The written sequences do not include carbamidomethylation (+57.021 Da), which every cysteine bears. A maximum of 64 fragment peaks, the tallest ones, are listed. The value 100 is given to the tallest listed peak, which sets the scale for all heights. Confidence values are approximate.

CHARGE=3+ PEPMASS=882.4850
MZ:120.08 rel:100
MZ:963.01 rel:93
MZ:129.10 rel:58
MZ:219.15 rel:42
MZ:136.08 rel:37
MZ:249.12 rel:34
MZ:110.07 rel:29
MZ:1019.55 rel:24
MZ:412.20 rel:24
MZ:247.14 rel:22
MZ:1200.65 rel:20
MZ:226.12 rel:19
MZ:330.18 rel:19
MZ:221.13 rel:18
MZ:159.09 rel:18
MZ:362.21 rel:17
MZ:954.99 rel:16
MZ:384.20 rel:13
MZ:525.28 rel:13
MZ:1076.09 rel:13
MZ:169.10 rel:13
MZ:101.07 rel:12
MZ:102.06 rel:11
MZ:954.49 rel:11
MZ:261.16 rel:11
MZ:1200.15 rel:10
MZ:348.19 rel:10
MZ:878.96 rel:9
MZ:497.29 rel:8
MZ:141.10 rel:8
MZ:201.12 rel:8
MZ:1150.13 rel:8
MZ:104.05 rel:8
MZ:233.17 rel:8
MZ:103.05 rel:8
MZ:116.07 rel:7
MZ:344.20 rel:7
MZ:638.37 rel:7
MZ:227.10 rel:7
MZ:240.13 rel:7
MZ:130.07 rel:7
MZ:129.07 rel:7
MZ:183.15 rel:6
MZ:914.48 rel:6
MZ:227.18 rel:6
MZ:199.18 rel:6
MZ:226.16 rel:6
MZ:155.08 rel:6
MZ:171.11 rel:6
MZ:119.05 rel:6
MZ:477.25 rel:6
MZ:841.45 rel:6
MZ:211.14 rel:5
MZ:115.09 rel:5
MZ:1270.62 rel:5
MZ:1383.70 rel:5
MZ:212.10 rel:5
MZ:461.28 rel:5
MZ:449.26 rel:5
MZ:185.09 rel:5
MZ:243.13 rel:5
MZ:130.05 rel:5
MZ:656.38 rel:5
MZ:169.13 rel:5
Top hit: FVTFLLPAGWILSHLETYRRPE, 90%
PTMs: none
Monoisotopic mass: 2644.4166 Da
Mass error: +6.3 ppm
Cleavages seen: 7 of 21
Protein match: Cytochrome c oxidase subunit 8A, mitochondrial (COX8A, P10176)
Protein positions: 48-69
Taxon: Homo sapiens
Measured neutral mass: 2644.433 Da
Order not shown by the fragments: F1-V2, G9-E22
Fragment matches: imm. F 120.08 | y(16)²⁺ 963.01 | a(2) 219.15 | imm. Y 136.08 | TF internal 249.12 | imm. H 110.07 | y(17)²⁺ 1019.55 | PAGW internal 412.20 | b(2) 247.14 | y(20)²⁺+i 1200.65 | PAG internal 226.12 | b(3)-H2O 330.18 | TF-CO internal 221.13 | imm. W 159.09 | TFL internal 362.21 | y(16)-NH3²⁺+i 954.99 | PAGWI internal 525.28 | y(18)²⁺ 1076.09 | PA internal 169.10 | AG-CO internal 101.07 | imm. E 102.06 | y(16)-NH3²⁺ 954.49 | FL internal 261.16 | y(20)²⁺ 1200.15 | b(3) 348.19 | y(14)²⁺ 878.96 | PA-CO internal 141.10 | VT internal 201.12 | FL-CO internal 233.17 | TFL-H2O internal 344.20 | PAGWIL internal 638.37 | y(2)-H2O 227.10 | AG internal 129.07 | LP-CO internal 183.15 | y(15)²⁺ 914.48 | LL internal 227.18 | LL-CO internal 199.18 | b(4)-H2O 477.25 | y(13)-H2O²⁺ 841.45 | LP internal 211.14 | y(10)-NH3 1270.62 | y(11)-NH3 1383.70 | VTFL internal 461.28 | LE internal 243.13 | y(1)-H2O 130.05

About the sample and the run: The sample was taken from Homo sapiens. Sample details: strain: EBV-transformed B-lymphoblastoid cell line; material: cells; medium: RPMI with 10% fetal calf serum; extract: HLA-DQ bound peptides, anti-DQ affinity purification and acid elution; method: nano-LC C18, Q Exactive data-dependent acquisition, positive mode. Fragmentation: HCD.